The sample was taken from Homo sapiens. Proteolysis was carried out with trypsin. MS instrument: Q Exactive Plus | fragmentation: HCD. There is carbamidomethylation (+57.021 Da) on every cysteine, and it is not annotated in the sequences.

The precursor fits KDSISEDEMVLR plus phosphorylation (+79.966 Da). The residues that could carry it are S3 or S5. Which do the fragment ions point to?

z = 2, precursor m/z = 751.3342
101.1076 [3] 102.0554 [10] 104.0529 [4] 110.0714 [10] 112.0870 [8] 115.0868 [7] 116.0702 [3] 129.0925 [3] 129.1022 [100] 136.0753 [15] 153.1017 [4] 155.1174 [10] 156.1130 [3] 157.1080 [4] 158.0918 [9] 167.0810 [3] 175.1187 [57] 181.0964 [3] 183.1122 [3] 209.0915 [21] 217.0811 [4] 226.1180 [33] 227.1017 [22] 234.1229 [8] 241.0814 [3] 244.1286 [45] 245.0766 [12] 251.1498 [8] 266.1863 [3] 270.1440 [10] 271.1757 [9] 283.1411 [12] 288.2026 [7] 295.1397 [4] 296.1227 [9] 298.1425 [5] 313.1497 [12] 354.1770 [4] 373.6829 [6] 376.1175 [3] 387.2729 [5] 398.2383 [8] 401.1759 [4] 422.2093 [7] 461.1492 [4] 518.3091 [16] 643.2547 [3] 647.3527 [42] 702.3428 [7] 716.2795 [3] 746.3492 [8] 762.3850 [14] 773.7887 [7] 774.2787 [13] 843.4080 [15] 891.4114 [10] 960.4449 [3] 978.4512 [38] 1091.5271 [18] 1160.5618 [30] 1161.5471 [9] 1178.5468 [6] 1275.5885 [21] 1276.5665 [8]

The assignment to S3 agrees with y8 at 978.4512 and y9 at 1091.5271, while the assignment to S5 does not. The peptide is KDS[Phospho]ISEDEMVLR; the site is S3.

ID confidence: firm, 99%
Identified fragments: 175.12: y1; 288.20: y2; 387.27: y3; 518.31: y4; 647.35: y5; 762.39: y6; 891.41: y7; 978.45: y8; 1091.53: y9; 244.13: b2; 157.11: y1-H2O; 158.09: y1-NH3; 271.18: y2-NH3; 960.44: y8-H2O; 1160.56: y10-H3PO4; 1275.59: y11-H3PO4; 226.12: b2-H2O; 227.10: b2-NH3; 313.15: b3-H3PO4; 101.11: a1; 702.34: precursor-H3PO4 2+; 217.08: int(SE); 245.08: int(ED); 376.12: int(DEM); 461.15: int(SEDE); 102.06: Imm-E; 104.05: Imm-M; 112.09: Imm-R-NH3